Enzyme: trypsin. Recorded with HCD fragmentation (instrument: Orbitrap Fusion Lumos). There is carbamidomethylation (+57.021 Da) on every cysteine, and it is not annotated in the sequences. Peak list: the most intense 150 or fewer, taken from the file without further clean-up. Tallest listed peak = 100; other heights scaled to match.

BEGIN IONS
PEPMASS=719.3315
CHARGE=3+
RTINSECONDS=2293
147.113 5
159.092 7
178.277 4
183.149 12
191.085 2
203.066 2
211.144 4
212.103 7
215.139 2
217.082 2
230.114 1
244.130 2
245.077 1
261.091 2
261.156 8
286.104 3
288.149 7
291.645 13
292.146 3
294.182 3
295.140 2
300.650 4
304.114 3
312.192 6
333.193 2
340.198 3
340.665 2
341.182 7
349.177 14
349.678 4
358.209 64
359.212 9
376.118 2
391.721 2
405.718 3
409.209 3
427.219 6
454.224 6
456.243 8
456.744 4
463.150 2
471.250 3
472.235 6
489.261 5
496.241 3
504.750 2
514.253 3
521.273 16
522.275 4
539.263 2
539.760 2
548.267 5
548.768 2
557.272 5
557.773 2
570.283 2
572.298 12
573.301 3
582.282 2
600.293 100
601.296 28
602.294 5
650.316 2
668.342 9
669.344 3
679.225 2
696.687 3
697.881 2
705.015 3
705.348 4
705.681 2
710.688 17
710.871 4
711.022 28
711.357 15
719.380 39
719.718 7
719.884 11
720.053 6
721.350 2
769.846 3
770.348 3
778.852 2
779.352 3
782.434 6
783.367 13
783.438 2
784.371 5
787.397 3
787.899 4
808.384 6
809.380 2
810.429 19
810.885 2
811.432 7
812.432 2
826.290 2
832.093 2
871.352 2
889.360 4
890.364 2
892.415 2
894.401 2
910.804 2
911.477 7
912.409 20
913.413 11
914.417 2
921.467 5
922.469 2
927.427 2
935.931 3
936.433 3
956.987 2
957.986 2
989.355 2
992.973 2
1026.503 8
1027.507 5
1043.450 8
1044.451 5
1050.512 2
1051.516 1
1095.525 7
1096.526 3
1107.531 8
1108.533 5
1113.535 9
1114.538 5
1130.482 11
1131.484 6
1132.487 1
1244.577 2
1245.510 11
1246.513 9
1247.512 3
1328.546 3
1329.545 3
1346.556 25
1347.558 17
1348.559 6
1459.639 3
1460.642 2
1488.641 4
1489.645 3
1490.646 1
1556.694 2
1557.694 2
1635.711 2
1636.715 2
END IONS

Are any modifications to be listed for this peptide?
None to report.

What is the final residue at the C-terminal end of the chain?
K (lysine).

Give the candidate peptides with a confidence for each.
1. RMPSQPLTDSMEDFYPNK - 99%

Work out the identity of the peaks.
y1 147.113, int PL-CO 183.149, int DS 203.066, int PL 211.144, int PN 212.103, int LT 215.139, int TD 217.082, y2-NH3 244.130, int ED 245.077, int ME 261.091, y2 261.156, int TDS-H2O 286.104, b2 288.149, b5-H2O^2 291.645, b5-H2O^2 13C 292.146, int PLT-H2O 294.182, b5^2 300.650, int TDS 304.114, int PLT 312.192, y3-H2O 340.198, b6-NH3^2 340.665, y3-NH3 341.182, b6^2 349.177, b6^2 13C 349.678, y3 358.209, y3 13C 359.212, int MED 376.118, b7^2 405.718, int PLTD 427.219, b4-H2O 454.224, b8^2 456.243, b8^2 13C 456.744, int DSME 463.150, b4 472.235, b9-H2O^2 504.750, int PLTDS 514.253, y4 521.273, y4 13C 522.275, b10-H2O^2 548.267, b10-H2O^2 13C 548.768, b10^2 557.272, b10^2 13C 557.773, a5 572.298, a5 13C 573.301, b5-H2O 582.282, b5 600.293, b5 13C 601.296, b5 13C2 602.294, y5 668.342, y5 13C 669.344, y13-H2O^2 769.846, y13-H2O^2 13C 770.348, y13^2 778.852, y13^2 13C 779.352, a7 782.434, y6 783.367, a7 13C 783.438, y6 13C 784.371, b7 810.429, b7 13C 811.432, b7 13C2 812.432, y7-H2O 894.401, b8 911.477, y7 912.409, y7 13C 913.413, y7 13C2 914.417, b9 1026.503, b9 13C 1027.507, y8 1043.450, y8 13C 1044.451, b10-H2O 1095.525, b10-H2O 13C 1096.526, b10 1113.535, b10 13C 1114.538, y9 1130.482, y9 13C 1131.484, y9 13C2 1132.487, b11 1244.577, y10 1245.510, y10 13C 1246.513, y10 13C2 1247.512, y11-H2O 1328.546, y11-H2O 13C 1329.545, y11 1346.556, y11 13C 1347.558, y11 13C2 1348.559, y12 1459.639, y12 13C 1460.642, b13 1488.641, b13 13C 1489.645, b13 13C2 1490.646, y13 1556.694, y13 13C 1557.694, b14 1635.711, b14 13C 1636.715